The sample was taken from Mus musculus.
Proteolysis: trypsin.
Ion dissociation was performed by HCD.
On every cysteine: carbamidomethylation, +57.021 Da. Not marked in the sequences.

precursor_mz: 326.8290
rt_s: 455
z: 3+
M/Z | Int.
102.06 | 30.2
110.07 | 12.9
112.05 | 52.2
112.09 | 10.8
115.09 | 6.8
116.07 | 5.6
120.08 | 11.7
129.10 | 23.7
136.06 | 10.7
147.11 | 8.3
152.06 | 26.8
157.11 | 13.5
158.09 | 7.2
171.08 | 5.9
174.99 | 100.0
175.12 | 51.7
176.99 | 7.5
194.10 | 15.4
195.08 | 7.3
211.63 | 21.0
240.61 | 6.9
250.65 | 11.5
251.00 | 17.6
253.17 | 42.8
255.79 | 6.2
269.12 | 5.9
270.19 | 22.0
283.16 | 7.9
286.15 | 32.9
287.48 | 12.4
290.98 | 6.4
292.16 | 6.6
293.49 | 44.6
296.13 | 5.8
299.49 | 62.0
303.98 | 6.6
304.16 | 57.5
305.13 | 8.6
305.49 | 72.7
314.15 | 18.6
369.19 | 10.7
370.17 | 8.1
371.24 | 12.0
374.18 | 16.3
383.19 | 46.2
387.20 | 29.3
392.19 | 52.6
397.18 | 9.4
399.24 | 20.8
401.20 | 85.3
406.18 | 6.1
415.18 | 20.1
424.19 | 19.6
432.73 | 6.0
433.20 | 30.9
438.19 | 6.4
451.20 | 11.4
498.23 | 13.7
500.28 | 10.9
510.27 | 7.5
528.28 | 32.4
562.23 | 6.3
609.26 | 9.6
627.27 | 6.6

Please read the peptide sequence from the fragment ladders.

Charge 3+ and m/z 326.8290 put the neutral mass of the precursor at 977.465 Da.

y series read C-terminus first; origin at water plus a proton (19.018):
y1 175.12: +156.10 = R
y2 304.16: +129.04 = E
y3 451.20: +147.04 = M(+15.99)
From: last y ion; to: whole peptide (MH+); difference: 527.27 = an unresolved gap

From a start of one proton (1.007), the b ions read from the N-terminal end:
b2 270.19: +269.18 = possibly L/I + R
b3 399.24: +129.05 = E
b4 528.28: +129.04 = E
Difference between MH+ less water and the last b ion: 432.18 = an unresolved gap

That gives <gap 269.18>EEM(+15.99)ER; these steps do not settle the rest.

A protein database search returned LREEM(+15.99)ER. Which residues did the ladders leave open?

LR weighs 269.185, for the gap of 269.18.
Whole peptide: calculated 977.460 Da, measured 977.465.

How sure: near certain
Peak assignments:
175.12: y1
304.16: y2
451.20: y3
433.20: y6^2
270.19: b2
399.24: b3
528.28: b4
157.11: y1-H2O
158.09: y1-NH3
286.15: y2-H2O
387.20: y3-CH4SO
562.23: y4-H2O
401.20: y6-CH4SO^2
424.19: y6-H2O^2
253.17: b2-NH3
510.27: b4-H2O
371.24: a3
500.28: a4
305.49: p-CH4SO^3
102.06: imm. E
112.09: imm. R-NH3